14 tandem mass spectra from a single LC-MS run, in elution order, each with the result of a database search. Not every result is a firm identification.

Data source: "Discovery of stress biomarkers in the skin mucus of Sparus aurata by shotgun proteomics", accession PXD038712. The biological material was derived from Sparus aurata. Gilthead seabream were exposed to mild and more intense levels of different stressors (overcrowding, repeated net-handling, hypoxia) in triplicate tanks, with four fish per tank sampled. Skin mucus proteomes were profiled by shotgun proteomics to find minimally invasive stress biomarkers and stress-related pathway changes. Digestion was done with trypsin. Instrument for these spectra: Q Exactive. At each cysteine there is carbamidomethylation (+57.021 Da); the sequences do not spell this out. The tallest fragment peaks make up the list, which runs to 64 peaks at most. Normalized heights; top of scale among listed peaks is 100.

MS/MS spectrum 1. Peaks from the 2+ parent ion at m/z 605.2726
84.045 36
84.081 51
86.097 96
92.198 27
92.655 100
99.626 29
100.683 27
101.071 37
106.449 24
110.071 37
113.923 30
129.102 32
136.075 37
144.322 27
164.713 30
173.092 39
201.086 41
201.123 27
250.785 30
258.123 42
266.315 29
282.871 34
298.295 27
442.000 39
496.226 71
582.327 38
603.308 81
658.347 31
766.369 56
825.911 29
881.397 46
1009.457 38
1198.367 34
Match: AEQDYGELER
Probability: 90%
Annotated peaks: 603.308 [y5] | 766.369 [y6] | 881.397 [y7] | 1009.457 [y8] | 201.086 [b2] | 496.226 [y8-H2O^2] | 173.092 [a2] | 84.045 [immonium E-H2O] | 86.097 [immonium L/I] | 101.071 [immonium Q] | 136.075 [immonium Y]

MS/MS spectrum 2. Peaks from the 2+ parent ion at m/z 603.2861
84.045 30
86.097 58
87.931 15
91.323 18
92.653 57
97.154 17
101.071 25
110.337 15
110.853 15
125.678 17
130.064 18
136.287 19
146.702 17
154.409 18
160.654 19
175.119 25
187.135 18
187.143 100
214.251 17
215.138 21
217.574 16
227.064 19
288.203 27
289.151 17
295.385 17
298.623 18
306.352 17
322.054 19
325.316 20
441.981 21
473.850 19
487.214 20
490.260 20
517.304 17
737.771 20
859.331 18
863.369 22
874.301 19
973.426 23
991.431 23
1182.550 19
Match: TIQDEESDLR
Probability: 99%
Annotated peaks: 175.119 [y1] | 288.203 [y2] | 490.260 [y4] | 863.369 [y7] | 991.431 [y8] | 215.138 [b2] | 973.426 [y8-H2O] | 487.214 [y8-H2O^2] | 187.143 [a2] | 84.045 [immonium E-H2O] | 86.097 [immonium L/I] | 101.071 [immonium Q]

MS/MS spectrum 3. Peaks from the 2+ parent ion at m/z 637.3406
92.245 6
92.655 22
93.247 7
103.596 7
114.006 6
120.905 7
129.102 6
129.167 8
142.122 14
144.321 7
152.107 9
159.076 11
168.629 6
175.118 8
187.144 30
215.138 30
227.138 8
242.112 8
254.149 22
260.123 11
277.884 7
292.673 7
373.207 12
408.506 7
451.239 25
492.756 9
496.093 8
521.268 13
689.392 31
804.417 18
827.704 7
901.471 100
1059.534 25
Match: LTGTPDSSLVQR
Probability: 90%
Annotated peaks: 175.118 [y1] | 689.392 [y6] | 804.417 [y7] | 901.471 [y8] | 451.239 [y8^2] | 1059.534 [y10] | 215.138 [b2] | 373.207 [b4] | 492.756 [y9-H2O^2] | 521.268 [y10-H2O^2] | 254.149 [b3-H2O] | 187.144 [a2] | 159.076 [int. TG] | 242.112 [int. TGT-H2O] | 260.123 [int. TGT]

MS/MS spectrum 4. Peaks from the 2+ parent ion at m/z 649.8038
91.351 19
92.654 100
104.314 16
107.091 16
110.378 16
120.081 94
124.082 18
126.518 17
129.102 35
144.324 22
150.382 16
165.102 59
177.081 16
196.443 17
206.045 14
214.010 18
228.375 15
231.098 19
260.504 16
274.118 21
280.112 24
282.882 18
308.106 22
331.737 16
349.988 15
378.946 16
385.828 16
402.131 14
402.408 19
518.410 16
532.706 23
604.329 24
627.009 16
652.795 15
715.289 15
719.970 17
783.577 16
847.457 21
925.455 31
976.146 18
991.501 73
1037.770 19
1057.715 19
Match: FCGSGSVASLADK
Probability: 90%
Annotated peaks: 604.329 [y6] | 847.457 [y9] | 991.501 [y11] | 308.106 [b2] | 129.102 [y1-H2O] | 280.112 [a2] | 120.081 [immonium F]

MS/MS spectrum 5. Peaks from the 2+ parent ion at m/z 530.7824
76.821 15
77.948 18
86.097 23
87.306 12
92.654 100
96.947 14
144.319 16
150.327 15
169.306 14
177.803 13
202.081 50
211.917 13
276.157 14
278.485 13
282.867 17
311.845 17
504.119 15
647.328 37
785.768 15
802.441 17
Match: SNLVGCALAR
Probability: 60%
Annotated peaks: 647.328 [y6] | 202.081 [b2] | 86.097 [immonium L/I]

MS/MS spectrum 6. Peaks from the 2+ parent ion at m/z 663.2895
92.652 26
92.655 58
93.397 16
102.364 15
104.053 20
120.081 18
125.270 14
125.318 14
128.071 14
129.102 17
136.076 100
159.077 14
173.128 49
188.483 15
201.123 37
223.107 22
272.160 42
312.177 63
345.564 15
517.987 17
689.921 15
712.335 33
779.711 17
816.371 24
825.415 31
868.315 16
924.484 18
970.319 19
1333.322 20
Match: ASYGMVDYYEK
Probability: 60%
Annotated peaks: 816.371 [y6] | 159.077 [b2] | 129.102 [y1-H2O] | 104.053 [immonium M] | 136.076 [immonium Y]

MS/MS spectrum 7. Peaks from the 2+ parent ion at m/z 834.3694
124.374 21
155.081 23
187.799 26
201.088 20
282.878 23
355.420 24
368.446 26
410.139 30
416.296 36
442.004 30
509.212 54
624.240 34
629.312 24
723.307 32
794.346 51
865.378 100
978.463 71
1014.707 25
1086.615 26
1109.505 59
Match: ATQEEMLAAVDSCSR
Probability: 99%
Annotated peaks: 509.212 [y4] | 624.240 [y5] | 723.307 [y6] | 794.346 [y7] | 865.378 [y8] | 978.463 [y9] | 1109.505 [y10] | 155.081 [b2-H2O]

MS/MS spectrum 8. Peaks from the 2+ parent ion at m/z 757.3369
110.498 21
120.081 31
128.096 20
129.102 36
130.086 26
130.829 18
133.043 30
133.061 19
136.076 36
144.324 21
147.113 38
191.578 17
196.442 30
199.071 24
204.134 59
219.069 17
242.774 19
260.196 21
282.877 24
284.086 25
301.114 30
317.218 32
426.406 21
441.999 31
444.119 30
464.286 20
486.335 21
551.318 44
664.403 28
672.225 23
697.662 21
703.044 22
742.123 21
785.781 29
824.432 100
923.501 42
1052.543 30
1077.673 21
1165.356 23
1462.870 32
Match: EGDCEVCLSFLGK
Probability: 99%
Annotated peaks: 147.113 [y1] | 204.134 [y2] | 317.218 [y3] | 464.286 [y4] | 551.318 [y5] | 664.403 [y6] | 824.432 [y7] | 923.501 [y8] | 1052.543 [y9] | 129.102 [y1-H2O] | 130.086 [y1-NH3] | 284.086 [b3-H2O] | 444.119 [b4-H2O] | 672.225 [b6-H2O] | 120.081 [immonium F] | 133.043 [immonium C(cam)]

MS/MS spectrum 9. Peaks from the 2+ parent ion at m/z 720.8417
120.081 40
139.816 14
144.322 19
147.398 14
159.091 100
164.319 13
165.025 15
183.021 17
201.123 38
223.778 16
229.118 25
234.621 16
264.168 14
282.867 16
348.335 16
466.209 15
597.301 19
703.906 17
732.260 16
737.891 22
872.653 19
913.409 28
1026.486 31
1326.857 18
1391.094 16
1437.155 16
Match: EVWLSNDTYWK
Probability: 90%
Annotated peaks: 597.301 [y4] | 913.409 [y7] | 1026.486 [y8] | 229.118 [b2] | 201.123 [a2] | 159.091 [immonium W]

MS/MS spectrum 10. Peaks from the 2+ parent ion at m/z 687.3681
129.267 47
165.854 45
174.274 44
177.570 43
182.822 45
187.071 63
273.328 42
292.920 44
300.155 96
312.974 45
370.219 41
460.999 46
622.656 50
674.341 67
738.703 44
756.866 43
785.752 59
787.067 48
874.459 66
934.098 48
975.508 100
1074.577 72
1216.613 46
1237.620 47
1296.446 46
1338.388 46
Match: DALVTSIQEELR
Probability: 90%
Annotated peaks: 674.341 [y5] | 874.459 [y7] | 975.508 [y8] | 1074.577 [y9] | 187.071 [b2] | 300.155 [b3]

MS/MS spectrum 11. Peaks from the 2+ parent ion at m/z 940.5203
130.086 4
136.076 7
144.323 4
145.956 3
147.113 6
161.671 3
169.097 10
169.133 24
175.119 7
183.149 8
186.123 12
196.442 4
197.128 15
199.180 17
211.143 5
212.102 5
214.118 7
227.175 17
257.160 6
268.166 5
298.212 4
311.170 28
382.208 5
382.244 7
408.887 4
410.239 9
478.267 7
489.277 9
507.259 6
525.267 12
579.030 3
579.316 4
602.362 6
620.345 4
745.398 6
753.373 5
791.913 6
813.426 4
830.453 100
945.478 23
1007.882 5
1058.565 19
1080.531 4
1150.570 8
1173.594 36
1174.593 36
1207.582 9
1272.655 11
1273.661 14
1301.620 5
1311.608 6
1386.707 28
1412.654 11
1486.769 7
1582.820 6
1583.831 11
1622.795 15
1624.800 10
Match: LFLDLLDREYLSAGVR
Probability: 85%
Annotated peaks: 175.119 [y1] | 489.277 [b4] | 602.362 [b5] | 830.453 [b7] | 257.160 [y2-NH3] | 745.398 [y13-NH3^2] | 136.076 [immonium Y]

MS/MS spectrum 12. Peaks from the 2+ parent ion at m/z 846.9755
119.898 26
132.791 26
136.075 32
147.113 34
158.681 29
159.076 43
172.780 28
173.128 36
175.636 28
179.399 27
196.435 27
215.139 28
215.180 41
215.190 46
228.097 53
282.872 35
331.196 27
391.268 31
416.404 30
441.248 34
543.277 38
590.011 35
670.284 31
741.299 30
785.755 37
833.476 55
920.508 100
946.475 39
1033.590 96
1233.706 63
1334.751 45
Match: SASLTTVISPVFTELK
Probability: 90%
Annotated peaks: 147.113 [y1] | 833.476 [y7] | 920.508 [y8] | 1033.590 [y9] | 1233.706 [y11] | 1334.751 [y12] | 159.076 [b2] | 228.097 [b3-H2O] | 543.277 [b6-H2O] | 215.139 [int. LT]

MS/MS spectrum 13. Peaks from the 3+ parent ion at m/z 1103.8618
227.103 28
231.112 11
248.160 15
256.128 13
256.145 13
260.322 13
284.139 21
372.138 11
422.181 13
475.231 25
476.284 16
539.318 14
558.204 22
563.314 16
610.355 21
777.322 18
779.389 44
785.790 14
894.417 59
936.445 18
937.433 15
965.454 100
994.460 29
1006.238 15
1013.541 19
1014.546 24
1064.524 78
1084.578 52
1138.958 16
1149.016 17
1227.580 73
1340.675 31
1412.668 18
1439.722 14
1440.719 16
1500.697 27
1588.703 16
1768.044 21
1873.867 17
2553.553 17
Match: AGFAQPSGLALAPEEPWSCLYVADSESSTIR
Probability: 90%
Annotated peaks: 476.284 [y4] | 563.314 [y5] | 779.389 [y7] | 894.417 [y8] | 965.454 [y9] | 1064.524 [y10] | 1227.580 [y11] | 1340.675 [y12] | 1500.697 [y13] | 1149.016 [y20^2] | 475.231 [b5] | 1013.541 [b11] | 1084.578 [b12] | 1439.722 [b15] | 227.103 [int. PE] | 256.145 [int. PW-CO] | 284.139 [int. PW] | 539.318 [int. PSGLAL] | 1014.546 [b11 isotope] | 1440.719 [b15 isotope]

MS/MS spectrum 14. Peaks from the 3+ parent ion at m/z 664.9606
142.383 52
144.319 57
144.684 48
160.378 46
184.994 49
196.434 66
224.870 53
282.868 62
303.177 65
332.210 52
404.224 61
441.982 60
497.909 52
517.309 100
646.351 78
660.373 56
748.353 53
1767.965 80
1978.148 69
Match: SDMDTMQDYFLELTGAR
Probability: 90%
Annotated peaks: 303.177 [y3] | 404.224 [y4] | 517.309 [y5] | 646.351 [y6]